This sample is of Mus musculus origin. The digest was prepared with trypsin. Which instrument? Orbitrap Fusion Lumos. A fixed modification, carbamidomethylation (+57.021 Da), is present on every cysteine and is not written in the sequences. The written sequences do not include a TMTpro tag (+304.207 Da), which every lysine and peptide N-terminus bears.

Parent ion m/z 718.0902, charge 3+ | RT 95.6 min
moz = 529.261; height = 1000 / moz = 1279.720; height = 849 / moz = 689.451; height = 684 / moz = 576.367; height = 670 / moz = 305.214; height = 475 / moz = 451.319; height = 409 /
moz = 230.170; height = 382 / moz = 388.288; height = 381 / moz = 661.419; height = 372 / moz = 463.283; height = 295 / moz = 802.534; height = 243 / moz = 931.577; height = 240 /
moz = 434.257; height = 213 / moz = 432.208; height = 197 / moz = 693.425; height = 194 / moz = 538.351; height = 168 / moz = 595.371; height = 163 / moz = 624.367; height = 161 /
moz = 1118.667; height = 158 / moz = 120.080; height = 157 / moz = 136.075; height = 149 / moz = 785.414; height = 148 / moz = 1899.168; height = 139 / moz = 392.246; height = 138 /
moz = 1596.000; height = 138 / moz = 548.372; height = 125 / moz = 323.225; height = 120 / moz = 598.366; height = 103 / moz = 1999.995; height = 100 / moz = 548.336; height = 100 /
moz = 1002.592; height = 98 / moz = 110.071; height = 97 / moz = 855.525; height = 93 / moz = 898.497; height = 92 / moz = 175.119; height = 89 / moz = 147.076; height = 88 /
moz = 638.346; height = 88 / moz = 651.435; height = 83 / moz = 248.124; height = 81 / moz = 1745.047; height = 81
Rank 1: SALLLEPYKPPSTQ 80% / SALIIEQRELEDK 15%
More than one sequence is compatible with the scan.
Neutral mass: 2151.249 Da
Fragment ions for the leading candidate: y1 = 147.08; y2 = 248.12; y4 = 432.21; y5 = 529.26; b1 = 392.25; b2 = 463.28; b3 = 576.37; b4 = 689.45; b5 = 802.53; b6 = 931.58; a3 = 548.37; int(PYK) = 693.43; Imm-Y = 136.08; cleaved tag = 305.21